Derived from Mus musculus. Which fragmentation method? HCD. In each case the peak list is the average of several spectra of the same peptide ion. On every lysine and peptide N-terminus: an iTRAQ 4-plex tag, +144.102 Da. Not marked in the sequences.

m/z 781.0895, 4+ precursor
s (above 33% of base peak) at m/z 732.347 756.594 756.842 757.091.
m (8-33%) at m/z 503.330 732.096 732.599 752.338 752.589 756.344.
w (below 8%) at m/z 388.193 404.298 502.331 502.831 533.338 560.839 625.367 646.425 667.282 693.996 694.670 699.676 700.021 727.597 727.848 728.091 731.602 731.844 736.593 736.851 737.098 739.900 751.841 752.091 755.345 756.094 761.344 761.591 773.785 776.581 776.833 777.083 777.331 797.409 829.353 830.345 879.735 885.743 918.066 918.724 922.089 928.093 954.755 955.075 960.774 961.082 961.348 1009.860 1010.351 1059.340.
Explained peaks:
y2 404.298
y3 533.338
y4 646.425
y6++ 503.330
y7++ 560.839
y8++ 625.367
y10++ 739.900
y11++ 797.409
y14+++ 693.996
y15+++ 732.347
y16+++ 761.344
b7-H3PO4 829.353
b16-H3PO4++ 1009.860
precursor-H3PO4++++ 756.594
precursor-H2O++++ 776.581
precursor-NH3++++ 776.833
precursor-H3PO4++++ isotope 756.842
precursor-H3PO4++++ 2nd isotope 757.091
precursor-NH3++++ isotope 777.083
precursor-NH3++++ 2nd isotope 777.331
b16-H3PO4++ isotope 1010.351
Best candidate: QNGS(ph)NDSDRYS(ph)DNDEDSKIELK (long shot, 35%) / QNGSNDS(ph)DRYS(ph)DNDEDSKIELK (long shot, 35%) / QNGS(ph)NDS(ph)DRYSDNDEDSKIELK (long shot, 10%) / QNGS(ph)NDSDRY(ph)SDNDEDSKIELK (long shot, 5%) / anything else (long shot, 15%)
The doubt is over which residue is modified.
Protein's organism: Mus musculus